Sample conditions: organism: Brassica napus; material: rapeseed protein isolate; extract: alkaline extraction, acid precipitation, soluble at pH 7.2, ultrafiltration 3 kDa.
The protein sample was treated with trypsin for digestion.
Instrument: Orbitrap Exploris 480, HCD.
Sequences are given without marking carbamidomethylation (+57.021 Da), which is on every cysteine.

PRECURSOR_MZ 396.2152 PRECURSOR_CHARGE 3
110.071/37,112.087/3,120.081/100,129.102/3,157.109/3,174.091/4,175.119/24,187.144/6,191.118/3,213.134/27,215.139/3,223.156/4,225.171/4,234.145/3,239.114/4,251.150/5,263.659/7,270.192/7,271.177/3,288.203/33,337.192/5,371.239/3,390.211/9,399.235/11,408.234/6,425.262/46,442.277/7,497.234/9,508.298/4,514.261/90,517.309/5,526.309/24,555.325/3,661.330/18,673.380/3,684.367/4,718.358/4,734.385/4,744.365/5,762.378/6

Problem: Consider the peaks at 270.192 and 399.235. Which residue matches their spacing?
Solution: The two peaks differ by 129.043; this matches glutamate (E), residue mass 129.043.

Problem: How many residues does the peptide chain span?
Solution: 9 residues long.

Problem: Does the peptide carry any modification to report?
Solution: No, none.

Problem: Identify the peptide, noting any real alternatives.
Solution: RLEDFTHLR
Posterior probability: 99%

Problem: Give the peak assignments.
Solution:
y1	175.119
y2	288.203
y3	425.262
y3++	213.134
y4	526.309
y4++	263.659
y5	673.380
y5++	337.192
b2	270.192
b3	399.235
b4	514.261
b5	661.330
b6	762.378
y1-H2O	157.109
y2-NH3	271.177
y3-NH3	408.234
y4-H2O	508.298
b3-H2O++	191.118
b4-NH3	497.234
b6-H2O	744.365
a3	371.239
a6	734.385
p-H2O+++	390.211
int. HL-CO	223.156
int. TH	239.114
int. HL	251.150
H immonium	110.071
R-NH3 immonium	112.087
F immonium	120.081

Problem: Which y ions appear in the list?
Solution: y1, y2, y3, y4 and y5.

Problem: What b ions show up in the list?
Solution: b2, b3, b4, b5 and b6.